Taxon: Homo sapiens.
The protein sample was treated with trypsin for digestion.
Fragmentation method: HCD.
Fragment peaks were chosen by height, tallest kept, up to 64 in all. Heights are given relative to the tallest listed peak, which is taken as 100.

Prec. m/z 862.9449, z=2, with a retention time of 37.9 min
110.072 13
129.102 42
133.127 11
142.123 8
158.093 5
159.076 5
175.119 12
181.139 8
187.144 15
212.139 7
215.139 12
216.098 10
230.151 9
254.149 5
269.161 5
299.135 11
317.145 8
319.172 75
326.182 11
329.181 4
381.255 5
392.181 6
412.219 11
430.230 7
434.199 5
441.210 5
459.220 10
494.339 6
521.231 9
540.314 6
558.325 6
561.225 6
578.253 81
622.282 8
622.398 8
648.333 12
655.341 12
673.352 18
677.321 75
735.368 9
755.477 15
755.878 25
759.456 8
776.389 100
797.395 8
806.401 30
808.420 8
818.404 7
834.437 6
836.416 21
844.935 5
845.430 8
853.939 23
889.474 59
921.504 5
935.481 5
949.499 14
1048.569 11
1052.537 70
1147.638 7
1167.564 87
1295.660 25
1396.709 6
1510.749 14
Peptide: LTGGTKDYIVVGSDSGR
Assignment confidence: 99%
Mods: none | Molecular formula: C73H121N21O27 | Theoretical neutral mass: 1723.8741 Da | Precursor error: +0.7 ppm | Cleavages seen: 14 of 16 | Stretches of unproven order: S15-G16
Peaks accounted for:
110.072 13 n/a
129.102 42 n/a
133.127 11 n/a
142.123 8 n/a
158.093 5 y(1)-NH3
159.076 5 TG internal
175.119 12 y(1)
181.139 8 n/a
187.144 15 a(2)
212.139 7 TK-H2O internal
215.139 12 b(2)
216.098 10 TGG internal
230.151 9 TK internal
254.149 5 b(3)-H2O
269.161 5 n/a
299.135 11 n/a
317.145 8 TGGT internal
319.172 75 y(3)
326.182 11 n/a
329.181 4 b(4)
381.255 5 n/a
392.181 6 DYI internal
412.219 11 b(5)-H2O
430.230 7 b(5)
434.199 5 y(4)
441.210 5 n/a
459.220 10 n/a
494.339 6 n/a
521.231 9 y(5)
540.314 6 b(6)-H2O
558.325 6 b(6)
561.225 6 y(6)-NH3
578.253 81 y(6)
622.282 8 n/a
622.398 8 n/a
648.333 12 y(12) 2+
655.341 12 b(7)-H2O
673.352 18 b(7)
677.321 75 y(7)
735.368 9 n/a
755.477 15 n/a
755.878 25 y(15) 2+
759.456 8 n/a
776.389 100 y(8)
797.395 8 y(16)-H2O 2+
806.401 30 y(16) 2+
808.420 8 a(8)
818.404 7 b(8)-H2O
834.437 6 n/a
836.416 21 b(8)
844.935 5 n/a
845.430 8 n/a
853.939 23 parent-H2O 2+
889.474 59 y(9)
921.504 5 a(9)
935.481 5 n/a
949.499 14 b(9)
1048.569 11 b(10)
1052.537 70 y(10)
1147.638 7 b(11)
1167.564 87 y(11)
1295.660 25 y(12)
1396.709 6 y(13)
1510.749 14 y(15)